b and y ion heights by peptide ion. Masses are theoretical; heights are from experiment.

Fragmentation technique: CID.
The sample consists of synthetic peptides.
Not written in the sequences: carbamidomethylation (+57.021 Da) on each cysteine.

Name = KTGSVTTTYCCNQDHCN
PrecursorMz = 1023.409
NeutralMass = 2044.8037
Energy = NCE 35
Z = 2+
293.091, 2 y_2
374.203, 4 b_4
430.150, 25 y_3
473.272, 16 b_5
545.177, 8 y_4
554.174, 2 y_8++
574.320, 11 b_6
630.273, 1 b_11++
673.236, 6 y_5
675.367, 22 b_7
736.753, 4 y_11++
776.415, 18 b_8
787.279, 19 y_6
808.838, 4 b_14++
836.811, 2 y_13++
877.367, 39 b_15++
880.327, 2 y_14++
908.838, 8 y_15++
939.478, 54 b_9
947.309, 44 y_7
957.382, 100 b_16++
959.362, 48 y_16++
1099.509, 19 b_10
1107.340, 79 y_8
1259.539, 14 b_11
1270.403, 80 y_9
1371.451, 60 y_10
1373.582, 18 b_12
1472.499, 46 y_11
1501.641, 15 b_13
1573.546, 45 y_12
1616.668, 45 b_14
1672.615, 4 y_13
1753.727, 9 b_15
1759.647, 4 y_14
1816.668, 9 y_15
1917.716, 2 y_16

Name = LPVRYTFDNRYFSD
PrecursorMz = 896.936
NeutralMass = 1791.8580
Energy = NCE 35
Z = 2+
310.213, 1 b_3
439.250, 1 b_7++
466.314, 4 b_4
532.228, 1 y_8++
553.785, 2 b_9++
582.751, 1 y_9++
629.377, 2 b_5
631.836, 11 b_10++
664.283, 2 y_10++
687.310, 3 y_5
713.367, 6 b_11++
730.425, 4 b_6
742.334, 9 y_11++
786.902, 6 b_12++
791.868, 5 y_12++
801.353, 96 y_6
830.418, 33 b_13++
840.394, 20 y_13++
877.493, 7 b_7
916.380, 3 y_7
992.520, 100 b_8
1063.448, 2 y_8
1106.563, 3 b_9
1164.496, 3 y_9
1327.559, 4 y_10

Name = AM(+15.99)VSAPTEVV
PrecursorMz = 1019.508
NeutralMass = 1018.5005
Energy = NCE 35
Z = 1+
476.217, 4 b_5
544.298, 64 y_5
615.335, 9 y_6
674.318, 2 b_7
702.367, 8 y_7
801.435, 4 y_8
803.360, 28 b_8
902.429, 100 b_9

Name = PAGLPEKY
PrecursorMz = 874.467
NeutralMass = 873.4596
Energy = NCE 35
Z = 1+
310.176, 16 y_2
339.203, 5 b_4
436.255, 4 b_5
439.219, 2 y_3
536.271, 100 y_4
565.298, 21 b_6
649.356, 5 y_5
693.393, 71 b_7
706.377, 17 y_6
777.414, 5 y_7

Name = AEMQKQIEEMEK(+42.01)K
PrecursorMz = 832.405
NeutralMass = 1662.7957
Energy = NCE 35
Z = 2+
317.218, 30 y_2
332.127, 7 b_3
358.673, 6 b_6++
415.215, 4 b_7++
418.197, 2 y_6++
446.261, 10 y_3
460.186, 10 b_4
479.737, 10 b_8++
538.768, 13 y_8++
544.258, 3 b_9++
577.301, 30 y_4
588.281, 10 b_5
602.816, 20 y_9++
666.845, 18 y_10++
706.344, 52 y_5
716.340, 35 b_6
732.365, 100 y_11++
759.352, 11 b_12++
796.887, 23 y_12++
835.387, 4 y_6
948.471, 63 y_7
958.466, 35 b_8
1076.529, 69 y_8
1087.509, 22 b_9
1204.624, 46 y_9
1218.549, 13 b_10
1332.683, 14 y_10
1347.592, 25 b_11
1463.723, 2 y_11
1517.697, 20 b_12

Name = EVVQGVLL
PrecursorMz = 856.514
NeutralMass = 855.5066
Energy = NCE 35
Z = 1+
328.187, 2 b_3
456.245, 7 b_4
513.267, 11 b_5
529.334, 22 y_5
612.335, 87 b_6
628.403, 13 y_6
725.419, 100 b_7

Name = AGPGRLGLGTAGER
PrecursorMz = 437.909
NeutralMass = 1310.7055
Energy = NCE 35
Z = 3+
267.138, 8 y_5++
295.648, 8 y_6++
305.177, 8 b_7++
361.183, 100 y_3
432.220, 38 y_4
476.272, 31 b_11++
515.294, 8 y_10++
533.268, 15 y_5
543.804, 15 y_11++
590.289, 46 y_6
592.331, 85 y_12++
609.347, 8 b_7
620.841, 23 y_13++
722.431, 15 b_8

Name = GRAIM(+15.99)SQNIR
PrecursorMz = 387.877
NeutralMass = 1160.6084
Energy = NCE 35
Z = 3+
175.119, 8 y_1
273.147, 100 b_5++
285.167, 15 b_3
288.203, 15 y_2
309.172, 15 y_5++
316.663, 31 b_6++
380.692, 85 b_7++
398.251, 23 b_4
402.246, 100 y_3
437.714, 8 b_8++
494.256, 8 b_9++
530.305, 15 y_4
545.286, 23 b_5
617.337, 77 y_5

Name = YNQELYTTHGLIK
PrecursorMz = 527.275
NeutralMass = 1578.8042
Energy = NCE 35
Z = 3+
260.197, 2 y_2
278.114, 15 b_2
284.184, 2 y_5++
334.708, 2 y_6++
385.232, 14 y_7++
406.172, 4 b_3
430.302, 4 y_4
466.764, 28 y_8++
535.215, 2 b_4
567.361, 6 y_5
587.827, 21 y_10++
648.299, 3 b_5
651.856, 100 y_11++
660.815, 2 b_11++
668.409, 7 y_6
708.878, 63 y_12++
717.357, 2 b_12++
769.457, 12 y_7
811.362, 2 b_6
932.520, 3 y_8
1045.604, 2 y_9

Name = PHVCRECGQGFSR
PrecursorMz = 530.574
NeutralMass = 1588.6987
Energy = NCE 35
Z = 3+
235.119, 22 b_2
334.187, 2 b_3
390.185, 2 b_6++
466.241, 4 y_4
470.701, 2 y_8++
494.218, 2 b_4
498.711, 65 b_8++
548.751, 3 y_9++
562.740, 3 b_9++
591.251, 1 b_10++
628.767, 27 y_10++
650.319, 2 b_5
651.321, 3 y_6
664.785, 2 b_11++
678.301, 100 y_11++
708.301, 2 b_12++
746.830, 15 y_12++
811.352, 1 y_7

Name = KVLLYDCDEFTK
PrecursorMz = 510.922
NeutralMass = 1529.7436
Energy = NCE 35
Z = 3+
147.113, 6 y_1
171.131, 2 b_3++
198.118, 1 y_3++
227.673, 11 b_4++
228.171, 7 b_2
248.160, 9 y_2
262.639, 2 y_4++
309.205, 8 b_5++
320.153, 4 y_5++
341.255, 26 b_3
366.718, 17 b_6++
395.229, 22 y_3
400.168, 40 y_6++
446.733, 28 b_7++
454.339, 100 b_4
457.682, 80 y_7++
504.247, 65 b_8++
524.271, 17 y_4
539.213, 35 y_8++
568.768, 10 b_9++
595.755, 25 y_9++
617.402, 41 b_5
639.298, 35 y_5
642.302, 14 b_10++
652.297, 22 y_10++
692.826, 34 b_11++
701.832, 11 y_11++
732.429, 23 b_6
799.329, 30 y_6
892.460, 7 b_7
914.356, 14 y_7

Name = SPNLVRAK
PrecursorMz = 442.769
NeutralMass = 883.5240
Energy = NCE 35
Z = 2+
147.113, 9 y_1
185.092, 21 b_2
218.150, 5 y_2
293.705, 4 y_5++
299.135, 11 b_3
334.198, 6 b_6++
350.727, 43 y_6++
369.716, 11 b_7++
374.251, 19 y_3
399.253, 100 y_7++
412.219, 32 b_4
473.319, 60 y_4
511.287, 8 b_5
586.404, 38 y_5
667.389, 8 b_6
700.446, 62 y_6
738.426, 20 b_7

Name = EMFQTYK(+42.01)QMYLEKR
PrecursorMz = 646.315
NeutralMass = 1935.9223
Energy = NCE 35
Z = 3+
261.090, 2 b_2
273.174, 1 y_4++
303.214, 3 y_2
354.706, 2 y_5++
408.159, 1 b_3
420.226, 3 y_6++
484.255, 7 y_7++
569.308, 13 y_8++
637.265, 3 b_5
650.840, 11 y_9++
701.363, 100 y_10++
708.404, 1 y_5
765.393, 55 y_11++
839.444, 45 y_6
967.503, 3 y_7